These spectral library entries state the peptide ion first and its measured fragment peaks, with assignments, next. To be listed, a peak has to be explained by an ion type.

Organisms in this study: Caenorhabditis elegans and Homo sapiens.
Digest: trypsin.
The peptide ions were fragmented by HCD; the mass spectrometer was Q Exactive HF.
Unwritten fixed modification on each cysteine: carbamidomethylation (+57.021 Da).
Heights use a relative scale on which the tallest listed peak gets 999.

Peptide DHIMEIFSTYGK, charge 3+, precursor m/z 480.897
102.055 ... 52 Imm-E
110.071 ... 73 Imm-H
120.080 ... 999 Imm-F
129.102 ... 127 y1-H2O
130.086 ... 72 y1-NH3
136.076 ... 138 Imm-Y
147.112 ... 114 y1
186.124 ... 66 y2-H2O
189.085 ... 21 int ST
204.134 ... 262 y2
225.097 ... 28 a2
235.080 ... 29 b2-H2O
251.149 ... 21 int HI
253.092 ... 398 b2
348.165 ... 42 b3-H2O
366.176 ... 355 b3
367.195 ... 169 y3
468.244 ... 84 y4
497.217 ... 111 b4
537.266 ... 24 y5-H2O
555.276 ... 238 y5
598.260 ... 34 a5
626.259 ... 293 b5
684.331 ... 25 y6-H2O
702.344 ... 114 y6
711.349 ... 20 a6
739.345 ... 57 b6
Conf.: 99%